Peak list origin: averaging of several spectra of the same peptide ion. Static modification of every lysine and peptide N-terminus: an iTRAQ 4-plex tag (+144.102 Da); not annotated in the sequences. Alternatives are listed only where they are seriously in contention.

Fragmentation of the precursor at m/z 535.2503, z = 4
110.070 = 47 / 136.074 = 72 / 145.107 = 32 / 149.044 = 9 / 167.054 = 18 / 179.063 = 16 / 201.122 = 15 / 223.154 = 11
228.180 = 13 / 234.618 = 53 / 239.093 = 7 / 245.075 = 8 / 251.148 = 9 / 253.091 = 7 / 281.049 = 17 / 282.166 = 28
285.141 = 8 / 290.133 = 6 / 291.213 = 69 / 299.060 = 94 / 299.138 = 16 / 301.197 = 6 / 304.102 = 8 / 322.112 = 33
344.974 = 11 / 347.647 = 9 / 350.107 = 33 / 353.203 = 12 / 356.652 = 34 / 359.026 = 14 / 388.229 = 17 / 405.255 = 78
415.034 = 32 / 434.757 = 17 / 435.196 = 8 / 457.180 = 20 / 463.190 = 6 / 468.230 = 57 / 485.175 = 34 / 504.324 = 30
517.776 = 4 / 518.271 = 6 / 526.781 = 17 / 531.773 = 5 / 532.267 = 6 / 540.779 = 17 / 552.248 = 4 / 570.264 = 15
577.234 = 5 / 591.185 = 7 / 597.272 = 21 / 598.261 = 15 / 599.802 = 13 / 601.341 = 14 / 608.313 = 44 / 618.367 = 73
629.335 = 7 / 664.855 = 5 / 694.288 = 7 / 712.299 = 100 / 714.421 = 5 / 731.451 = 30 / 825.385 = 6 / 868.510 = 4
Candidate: HADEDIYS(ph)DHINVNK
Assignment confidence: 0.99
Molecular formula: C83[13C]6H137N24[15N]2O33P
Theoretical neutral mass: 2136.9721 Da
Explained intensity: 65%
Assigned peaks: {"Imm-H": 110.070, "Imm-Y": 136.074, "tag ion": 145.107, "int(HI-28)": 223.154, "b(3)^2": 234.618, "int(DE)": 245.075, "int(HI)": 251.148, "int(DH)": 253.091, "b(1)": 282.166, "b(4)-18^2": 290.133, "y(1)": 291.213, "b(4)^2": 299.138, "b(5)-18^2": 347.647, "b(2)": 353.203, "b(5)^2": 356.652, "y(2)-17": 388.229, "y(2)": 405.255, "y(6)^2": 434.757, "b(3)": 468.230, "y(3)": 504.324, "y(8)-98^2": 526.781, "b(4)": 597.272, "y(4)-17": 601.341, "y(9)-98^2": 608.313, "y(4)": 618.367, "y(10)-98^2": 664.855, "b(5)-18": 694.288, "b(5)": 712.299, "y(5)-17": 714.421, "y(5)": 731.451, "b(6)": 825.385, "y(6)": 868.510}

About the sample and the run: The biological material was derived from Plasmodium falciparum. The peptide ions were fragmented by HCD.